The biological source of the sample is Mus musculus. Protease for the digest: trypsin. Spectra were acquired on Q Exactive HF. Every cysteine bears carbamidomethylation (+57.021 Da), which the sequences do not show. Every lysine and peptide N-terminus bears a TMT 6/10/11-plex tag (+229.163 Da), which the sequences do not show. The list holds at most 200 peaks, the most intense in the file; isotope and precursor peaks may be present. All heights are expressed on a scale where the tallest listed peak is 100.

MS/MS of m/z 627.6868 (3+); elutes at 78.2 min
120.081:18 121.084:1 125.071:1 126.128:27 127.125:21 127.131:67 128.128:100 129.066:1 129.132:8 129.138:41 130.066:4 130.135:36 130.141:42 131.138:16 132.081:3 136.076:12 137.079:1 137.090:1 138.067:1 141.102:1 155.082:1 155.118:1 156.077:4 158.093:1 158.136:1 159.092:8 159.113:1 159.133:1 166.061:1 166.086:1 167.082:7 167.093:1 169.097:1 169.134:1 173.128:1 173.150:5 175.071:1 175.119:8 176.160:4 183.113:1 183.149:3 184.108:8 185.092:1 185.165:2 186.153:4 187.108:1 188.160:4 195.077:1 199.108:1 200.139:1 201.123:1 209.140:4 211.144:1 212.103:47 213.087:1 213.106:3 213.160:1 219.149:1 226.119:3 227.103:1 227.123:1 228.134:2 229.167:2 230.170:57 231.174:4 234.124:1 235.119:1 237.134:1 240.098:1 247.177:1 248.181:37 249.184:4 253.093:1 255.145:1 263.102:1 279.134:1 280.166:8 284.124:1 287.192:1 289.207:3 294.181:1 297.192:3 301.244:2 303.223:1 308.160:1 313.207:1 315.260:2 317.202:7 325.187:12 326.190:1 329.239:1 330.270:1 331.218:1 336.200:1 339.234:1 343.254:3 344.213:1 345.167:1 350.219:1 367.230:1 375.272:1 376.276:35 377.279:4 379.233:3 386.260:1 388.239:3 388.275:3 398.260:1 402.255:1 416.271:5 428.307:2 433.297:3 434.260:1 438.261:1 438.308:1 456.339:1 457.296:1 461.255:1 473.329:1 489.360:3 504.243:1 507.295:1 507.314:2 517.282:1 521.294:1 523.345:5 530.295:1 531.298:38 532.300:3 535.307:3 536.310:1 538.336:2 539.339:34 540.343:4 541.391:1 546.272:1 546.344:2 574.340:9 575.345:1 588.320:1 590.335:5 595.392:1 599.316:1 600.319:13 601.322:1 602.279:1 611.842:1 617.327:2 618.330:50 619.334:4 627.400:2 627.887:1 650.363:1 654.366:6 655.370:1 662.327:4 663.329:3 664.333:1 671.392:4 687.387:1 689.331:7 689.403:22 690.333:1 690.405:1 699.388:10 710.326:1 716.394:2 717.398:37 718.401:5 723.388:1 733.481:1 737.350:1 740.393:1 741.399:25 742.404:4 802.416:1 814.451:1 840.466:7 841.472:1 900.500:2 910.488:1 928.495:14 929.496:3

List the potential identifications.
SVDSVPNLVSDYK
Conf.: 0.99

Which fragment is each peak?
tag reporter 126.128 | tag reporter 127.125 | tag reporter 127.131 | tag reporter 128.128 | tag reporter 129.132 | tag reporter 129.138 | tag reporter 130.135 | tag reporter 130.141 | tag reporter 131.138 | Y immonium 136.076 | Y immonium M+1 137.079 | SV-CO internal 159.113 | SV-H2O internal 169.097 | PN-CO internal 184.108 | LV-CO internal 185.165 | SV internal 187.108 | NL-CO internal 200.139 | PN internal 212.103 | PN internal M+1 213.106 | LV internal 213.160 | NL internal 228.134 | cleaved tag 230.170 | cleaved tag M+1 231.174 | a(1) 289.207 | b(1) 317.202 | PNL internal 325.187 | PNL internal M+1 326.190 | y(1) 376.276 | y(1) M+1 377.279 | a(2) 388.275 | b(2)-H2O 398.260 | b(2) 416.271 | b(3) 531.298 | b(3) M+1 532.300 | y(2) 539.339 | y(2) M+1 540.343 | a(4) 590.335 | b(4)-H2O 600.319 | b(4)-H2O M+1 601.322 | b(4) 618.330 | b(4) M+1 619.334 | y(3) 654.366 | y(3) M+1 655.370 | a(5) 689.403 | a(5) M+1 690.405 | b(5)-H2O 699.388 | b(5) 717.398 | b(5) M+1 718.401 | y(4)-H2O 723.388 | y(4) 741.399 | y(4) M+1 742.404 | b(6) 814.451 | y(5) 840.466 | y(5) M+1 841.472 | a(7) 900.500 | b(7)-H2O 910.488 | b(7) 928.495 | b(7) M+1 929.496

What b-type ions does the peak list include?
b1, b2, b3, b4, b5, b6 and b7.

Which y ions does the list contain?
y1, y2, y3, y4 and y5.

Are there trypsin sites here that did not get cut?
It has none.